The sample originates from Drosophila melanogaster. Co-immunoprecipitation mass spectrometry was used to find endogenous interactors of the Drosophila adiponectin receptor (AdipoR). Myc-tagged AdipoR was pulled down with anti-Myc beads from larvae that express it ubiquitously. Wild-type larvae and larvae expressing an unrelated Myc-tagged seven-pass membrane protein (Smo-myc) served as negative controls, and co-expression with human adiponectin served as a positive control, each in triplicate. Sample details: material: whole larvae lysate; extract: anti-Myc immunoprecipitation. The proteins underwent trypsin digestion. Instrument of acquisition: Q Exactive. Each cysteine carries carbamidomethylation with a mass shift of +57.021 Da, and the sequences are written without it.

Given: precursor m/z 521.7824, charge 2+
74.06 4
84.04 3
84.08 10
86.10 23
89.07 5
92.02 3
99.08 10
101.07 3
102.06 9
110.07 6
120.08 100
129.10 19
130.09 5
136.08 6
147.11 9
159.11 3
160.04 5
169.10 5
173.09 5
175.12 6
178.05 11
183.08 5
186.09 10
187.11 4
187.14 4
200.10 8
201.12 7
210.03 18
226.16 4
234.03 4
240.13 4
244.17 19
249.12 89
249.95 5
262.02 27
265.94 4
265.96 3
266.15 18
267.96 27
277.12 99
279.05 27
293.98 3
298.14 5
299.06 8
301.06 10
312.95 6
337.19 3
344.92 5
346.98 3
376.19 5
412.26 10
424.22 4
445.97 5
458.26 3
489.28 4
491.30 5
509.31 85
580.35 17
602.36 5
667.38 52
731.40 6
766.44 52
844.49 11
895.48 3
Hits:
1. FEVSAPPAPK [0.99]
Backbone bonds with an ion: 7 of 9 | From protein: Uncharacterized protein (Dmel\CG32241, Q8IRB3) | Observed mass: 1041.550 Da | Order taken from the database: F1-E2, P7-A8
Fragment annotation:
m/z 147.11: y1
m/z 244.17: y2
m/z 412.26: y4
m/z 509.31: y5
m/z 580.35: y6
m/z 667.38: y7
m/z 766.44: y8
m/z 277.12: b2
m/z 376.19: b3
m/z 129.10: y1-H2O
m/z 130.09: y1-NH3
m/z 226.16: y2-H2O
m/z 249.12: a2
m/z 159.11: int VS-CO
m/z 169.10: int AP
m/z 187.11: int VS
m/z 266.15: int APP
m/z 337.19: int APPA
m/z 84.04: immonium E-H2O
m/z 84.08: immonium K-NH3
m/z 102.06: immonium E
m/z 120.08: immonium F